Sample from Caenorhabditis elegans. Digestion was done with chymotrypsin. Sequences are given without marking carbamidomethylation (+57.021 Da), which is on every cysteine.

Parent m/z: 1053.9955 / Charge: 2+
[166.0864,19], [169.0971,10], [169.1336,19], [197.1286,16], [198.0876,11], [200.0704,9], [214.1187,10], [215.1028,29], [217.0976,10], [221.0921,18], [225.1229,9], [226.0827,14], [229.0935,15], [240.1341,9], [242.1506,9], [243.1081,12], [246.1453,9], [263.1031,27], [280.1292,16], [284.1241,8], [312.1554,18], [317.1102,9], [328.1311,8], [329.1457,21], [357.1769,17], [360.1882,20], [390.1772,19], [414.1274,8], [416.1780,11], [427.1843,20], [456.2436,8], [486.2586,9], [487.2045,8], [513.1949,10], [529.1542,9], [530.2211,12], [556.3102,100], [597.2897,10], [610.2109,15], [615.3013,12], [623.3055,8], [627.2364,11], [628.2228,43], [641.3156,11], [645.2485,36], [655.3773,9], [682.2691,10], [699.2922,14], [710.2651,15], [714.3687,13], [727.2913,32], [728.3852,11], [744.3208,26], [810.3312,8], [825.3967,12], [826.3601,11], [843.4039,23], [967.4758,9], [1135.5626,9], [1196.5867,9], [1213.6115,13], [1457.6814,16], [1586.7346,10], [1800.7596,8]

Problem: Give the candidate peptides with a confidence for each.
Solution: VDNSDNVVEKIEDELQNF
Match probability: 0.99

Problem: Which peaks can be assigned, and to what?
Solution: 166.0864 [y1], 215.1028 [b2], 263.1031 [y2-NH3], 280.1292 [y2], 317.1102 [int DNS], 329.1457 [b3], 390.1772 [y3-H2O], 416.1780 [b4], 486.2586 [int KIED], 487.2045 [int IEDE], 513.1949 [b5-H2O], 627.2364 [b6-H2O], 628.2228 [b6-NH3], 645.2485 [b6], 727.2913 [b7-NH3], 744.3208 [b7], 826.3601 [b8-NH3], 1135.5626 [y9], 1196.5867 [b11-NH3], 1213.6115 [b11], 1457.6814 [b13]